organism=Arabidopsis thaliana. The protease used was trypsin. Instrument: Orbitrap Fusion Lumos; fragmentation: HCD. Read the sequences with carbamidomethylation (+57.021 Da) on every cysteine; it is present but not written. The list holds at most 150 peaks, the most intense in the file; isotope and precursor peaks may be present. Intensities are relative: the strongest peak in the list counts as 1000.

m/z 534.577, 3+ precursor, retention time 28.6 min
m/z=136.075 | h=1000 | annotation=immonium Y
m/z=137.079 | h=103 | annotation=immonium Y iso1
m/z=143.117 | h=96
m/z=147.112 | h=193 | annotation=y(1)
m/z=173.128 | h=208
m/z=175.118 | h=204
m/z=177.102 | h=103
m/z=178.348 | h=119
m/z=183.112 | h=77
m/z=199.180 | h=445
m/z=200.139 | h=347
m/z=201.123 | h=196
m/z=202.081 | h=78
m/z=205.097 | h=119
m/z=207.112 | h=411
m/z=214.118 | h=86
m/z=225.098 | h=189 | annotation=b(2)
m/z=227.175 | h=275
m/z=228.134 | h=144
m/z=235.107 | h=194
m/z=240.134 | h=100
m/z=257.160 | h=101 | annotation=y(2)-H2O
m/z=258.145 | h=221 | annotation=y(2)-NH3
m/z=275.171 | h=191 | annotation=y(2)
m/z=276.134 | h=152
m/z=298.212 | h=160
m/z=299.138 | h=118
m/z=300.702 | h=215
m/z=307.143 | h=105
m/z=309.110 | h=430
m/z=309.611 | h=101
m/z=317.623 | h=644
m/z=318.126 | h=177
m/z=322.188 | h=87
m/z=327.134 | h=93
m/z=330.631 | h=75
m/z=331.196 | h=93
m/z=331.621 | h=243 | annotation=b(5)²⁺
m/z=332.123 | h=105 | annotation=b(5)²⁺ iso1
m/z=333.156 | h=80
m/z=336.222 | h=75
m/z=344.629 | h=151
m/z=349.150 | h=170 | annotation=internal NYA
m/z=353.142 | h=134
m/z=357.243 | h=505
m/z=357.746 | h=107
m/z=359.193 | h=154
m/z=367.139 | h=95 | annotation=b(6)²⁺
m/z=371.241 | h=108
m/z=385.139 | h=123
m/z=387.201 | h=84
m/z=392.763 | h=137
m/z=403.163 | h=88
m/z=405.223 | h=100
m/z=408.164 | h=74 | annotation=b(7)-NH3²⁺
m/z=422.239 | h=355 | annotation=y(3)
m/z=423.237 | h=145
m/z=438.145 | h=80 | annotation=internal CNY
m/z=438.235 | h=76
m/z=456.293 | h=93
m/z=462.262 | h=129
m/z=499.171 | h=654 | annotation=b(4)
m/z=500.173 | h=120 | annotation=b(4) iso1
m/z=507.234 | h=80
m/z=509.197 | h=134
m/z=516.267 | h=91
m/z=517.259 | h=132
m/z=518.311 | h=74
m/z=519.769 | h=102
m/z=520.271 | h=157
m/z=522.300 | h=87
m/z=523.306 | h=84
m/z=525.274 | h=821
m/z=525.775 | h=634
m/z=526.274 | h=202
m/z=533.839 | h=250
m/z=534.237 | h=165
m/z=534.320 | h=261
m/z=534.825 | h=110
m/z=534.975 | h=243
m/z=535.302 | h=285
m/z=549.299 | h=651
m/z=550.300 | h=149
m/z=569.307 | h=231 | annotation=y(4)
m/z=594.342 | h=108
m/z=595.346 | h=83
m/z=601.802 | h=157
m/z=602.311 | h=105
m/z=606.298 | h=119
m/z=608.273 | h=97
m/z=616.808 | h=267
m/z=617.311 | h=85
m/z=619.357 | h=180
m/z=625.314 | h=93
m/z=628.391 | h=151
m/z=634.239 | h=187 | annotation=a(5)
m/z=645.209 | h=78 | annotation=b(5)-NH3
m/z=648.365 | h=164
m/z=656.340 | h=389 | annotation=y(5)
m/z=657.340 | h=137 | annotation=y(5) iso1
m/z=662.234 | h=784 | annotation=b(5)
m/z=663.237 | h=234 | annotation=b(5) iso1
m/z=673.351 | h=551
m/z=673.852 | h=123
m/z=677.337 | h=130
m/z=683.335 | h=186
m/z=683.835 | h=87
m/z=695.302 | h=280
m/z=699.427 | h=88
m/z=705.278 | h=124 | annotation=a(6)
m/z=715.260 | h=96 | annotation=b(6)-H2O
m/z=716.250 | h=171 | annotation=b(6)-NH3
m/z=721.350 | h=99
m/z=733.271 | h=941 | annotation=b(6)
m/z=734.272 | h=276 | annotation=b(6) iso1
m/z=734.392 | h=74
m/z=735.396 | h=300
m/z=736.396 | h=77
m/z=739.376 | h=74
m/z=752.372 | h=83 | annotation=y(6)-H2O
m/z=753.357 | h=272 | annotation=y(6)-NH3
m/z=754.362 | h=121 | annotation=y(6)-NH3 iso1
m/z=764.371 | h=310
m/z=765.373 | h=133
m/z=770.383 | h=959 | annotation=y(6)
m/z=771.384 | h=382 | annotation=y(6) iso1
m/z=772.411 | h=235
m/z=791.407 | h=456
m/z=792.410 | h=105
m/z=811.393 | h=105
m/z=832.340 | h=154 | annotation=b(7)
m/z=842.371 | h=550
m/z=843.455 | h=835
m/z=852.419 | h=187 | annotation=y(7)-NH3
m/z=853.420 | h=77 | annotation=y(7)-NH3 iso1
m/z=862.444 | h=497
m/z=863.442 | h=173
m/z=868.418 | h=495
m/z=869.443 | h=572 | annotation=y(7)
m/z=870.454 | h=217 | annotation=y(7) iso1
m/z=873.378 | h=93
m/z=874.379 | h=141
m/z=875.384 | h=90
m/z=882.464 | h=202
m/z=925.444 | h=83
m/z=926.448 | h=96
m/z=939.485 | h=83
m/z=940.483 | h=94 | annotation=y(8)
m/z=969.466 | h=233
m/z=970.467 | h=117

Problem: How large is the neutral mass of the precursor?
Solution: From (m/z − 1.00728) × 3 we get 1600.709 Da.

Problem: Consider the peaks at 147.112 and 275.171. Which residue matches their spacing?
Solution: The step is 128.059; glutamine (Q) has residue mass 128.059 and matches it.

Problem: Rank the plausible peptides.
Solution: SHCNYAVNSFFQK - very strong
Probably mixed in: FRKPVIAGDTLVMR (3+), giving 175.118 y(1) | 518.311 y(4) | 619.357 y(5) | 628.391 b(5) | 791.407 y(7) | 862.444 y(8)